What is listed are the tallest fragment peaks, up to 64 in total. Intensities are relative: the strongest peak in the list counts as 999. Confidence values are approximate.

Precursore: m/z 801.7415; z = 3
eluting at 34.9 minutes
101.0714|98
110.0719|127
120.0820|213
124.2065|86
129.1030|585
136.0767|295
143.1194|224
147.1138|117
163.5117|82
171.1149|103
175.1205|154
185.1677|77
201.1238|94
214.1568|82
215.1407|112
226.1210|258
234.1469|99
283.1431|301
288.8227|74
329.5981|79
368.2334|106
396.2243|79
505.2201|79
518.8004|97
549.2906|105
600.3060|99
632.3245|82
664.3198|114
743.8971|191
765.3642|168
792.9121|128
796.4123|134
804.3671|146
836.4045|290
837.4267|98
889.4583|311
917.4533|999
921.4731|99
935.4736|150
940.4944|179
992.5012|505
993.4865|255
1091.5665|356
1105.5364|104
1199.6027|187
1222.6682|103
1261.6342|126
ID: ARFEDAGGIPQGIVGVATDVTDSK (90%)
PTMs: none
Formula: C103H167N29O37
Mass error: -2.1 ppm
From protein: histidine kinase (C3Y92_03250, A0A4P6HKB7)
Position in protein: 222-245
Neutral mass: 2402.203 Da
Ions assigned: 917.4533 = b9, 129.1030 = y1-H2O, 992.5012 = y10, 1091.5665 = y11, 889.4583 = a9, 283.1431 = internal-PQG, 836.4045 = y8, 226.1210 = internal-PQ, 143.1194 = internal-GI-CO, 120.0820 = immonium F, 743.8971 = y15²⁺, 765.3642 = y7, 935.4736 = y9, 804.3671 = b8, 147.1138 = y1, 664.3198 = y6, 549.2906 = y5, 171.1149 = internal-GI, 234.1469 = y2, 101.0714 = immonium Q, 201.1238 = internal-VT, 396.2243 = internal-GIPQ

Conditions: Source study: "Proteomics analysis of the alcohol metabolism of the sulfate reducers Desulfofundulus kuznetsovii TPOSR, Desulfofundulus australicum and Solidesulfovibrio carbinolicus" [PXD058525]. Sample conditions: material: cells; genotype: wild type; treatment: electron donor: methanol; dose: 20 mM; medium: sulfate basal medium with cobalt and vitamin B12; time: mid-exponential phase. Protease for the digest: trypsin. Instrument used: Orbitrap Exploris 480. Fragmentation used: HCD.